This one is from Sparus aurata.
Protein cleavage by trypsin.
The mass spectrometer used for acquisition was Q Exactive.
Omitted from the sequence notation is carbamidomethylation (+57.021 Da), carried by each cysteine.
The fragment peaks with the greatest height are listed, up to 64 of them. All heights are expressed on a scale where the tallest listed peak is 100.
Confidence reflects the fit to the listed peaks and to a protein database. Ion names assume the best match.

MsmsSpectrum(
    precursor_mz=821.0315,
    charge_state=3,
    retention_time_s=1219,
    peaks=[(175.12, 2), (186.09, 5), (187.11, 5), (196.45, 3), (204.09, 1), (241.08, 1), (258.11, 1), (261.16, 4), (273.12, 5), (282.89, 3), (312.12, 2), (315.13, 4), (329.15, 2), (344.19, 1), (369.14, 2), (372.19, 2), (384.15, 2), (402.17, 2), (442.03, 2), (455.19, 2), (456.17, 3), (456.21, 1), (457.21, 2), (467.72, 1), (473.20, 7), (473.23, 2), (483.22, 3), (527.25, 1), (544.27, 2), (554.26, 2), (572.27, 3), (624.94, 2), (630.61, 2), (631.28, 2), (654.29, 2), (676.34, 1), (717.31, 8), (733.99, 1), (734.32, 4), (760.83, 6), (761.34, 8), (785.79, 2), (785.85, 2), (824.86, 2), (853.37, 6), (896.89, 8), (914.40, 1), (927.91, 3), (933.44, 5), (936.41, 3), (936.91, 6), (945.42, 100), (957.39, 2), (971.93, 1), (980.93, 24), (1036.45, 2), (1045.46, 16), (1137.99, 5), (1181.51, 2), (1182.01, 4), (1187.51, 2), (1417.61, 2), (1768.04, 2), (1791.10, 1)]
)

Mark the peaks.
y1+ +R (175.12), y5+ (676.34), y7+ +QE (933.44), y13++ (717.31), y14++ +S (760.83), y15++ +Q (824.86), y16++ +G (853.37), y17++ +S (896.89), y18++ +P (945.42), y19++ +A (980.93), y20++ +E (1045.46), y22++ +GQ (1137.99), y23++ +S (1181.51), b2+ +VS (187.11), b4+ +GQ (372.19), b6+ +EA (572.27), y18-H2O++ (936.41), y18-NH3++ (936.91), y19-H2O++ (971.93), y20-H2O++ (1036.45), b5-H2O+ (483.22), b6-H2O+ (554.26), a4+ (344.19), a6+ (544.27), internal GQ (186.09), internal QE (258.11), internal SGQ (273.12), internal GQE (315.13), internal QEA (329.15), internal SGQE (402.17), internal PSGQS (457.21), y14++ isotope (761.34), y23++ isotope (1182.01)

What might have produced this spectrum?
VSGQEAPSGQSPSGSGDQERESER
Assignment confidence: 99%

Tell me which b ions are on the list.
b2, b4 and b6.

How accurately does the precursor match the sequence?
The computed m/z is 821.0322; the error is therefore -0.9 ppm.